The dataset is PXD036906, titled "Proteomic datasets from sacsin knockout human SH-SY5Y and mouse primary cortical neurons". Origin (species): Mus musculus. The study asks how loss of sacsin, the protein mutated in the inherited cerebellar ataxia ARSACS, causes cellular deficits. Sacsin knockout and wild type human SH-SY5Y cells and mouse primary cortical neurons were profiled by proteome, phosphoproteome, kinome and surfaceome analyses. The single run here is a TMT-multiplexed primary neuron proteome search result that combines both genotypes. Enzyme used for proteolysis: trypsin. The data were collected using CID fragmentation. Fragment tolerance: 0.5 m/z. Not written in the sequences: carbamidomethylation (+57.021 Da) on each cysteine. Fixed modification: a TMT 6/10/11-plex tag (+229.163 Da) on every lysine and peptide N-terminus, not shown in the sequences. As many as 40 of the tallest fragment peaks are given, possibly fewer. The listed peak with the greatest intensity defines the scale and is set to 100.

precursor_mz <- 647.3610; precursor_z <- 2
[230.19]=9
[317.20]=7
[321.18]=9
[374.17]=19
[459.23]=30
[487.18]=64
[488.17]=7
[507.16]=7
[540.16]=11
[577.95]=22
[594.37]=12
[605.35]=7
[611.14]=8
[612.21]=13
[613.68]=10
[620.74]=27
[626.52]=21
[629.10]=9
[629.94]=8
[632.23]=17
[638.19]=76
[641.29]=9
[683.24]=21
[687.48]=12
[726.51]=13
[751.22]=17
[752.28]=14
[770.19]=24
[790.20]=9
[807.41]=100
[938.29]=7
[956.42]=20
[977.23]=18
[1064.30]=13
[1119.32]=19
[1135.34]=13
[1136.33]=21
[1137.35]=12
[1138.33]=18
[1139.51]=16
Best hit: SGIPVSWYR - 0.99
Modifications: only the fixed ones | Calculated monoisotopic mass: 1292.7080 Da | Bond coverage: 7 of 8 | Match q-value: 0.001 | Protein's organism: Mus musculus | Order not fixed by the main ion series: P4-V5
Ions assigned: 611.14 -> y4 | 807.41 -> y6 | 977.23 -> y8 | 317.20 -> b1 | 374.17 -> b2 | 487.18 -> b3 | 683.24 -> b5 | 770.19 -> b6 | 956.42 -> b7 | 1119.32 -> b8 | 507.16 -> y3-17 | 790.20 -> y6-17 | 938.29 -> b7-18 | 459.23 -> a3 | 638.19 -> parent-18(2+) | 488.17 -> b3 13C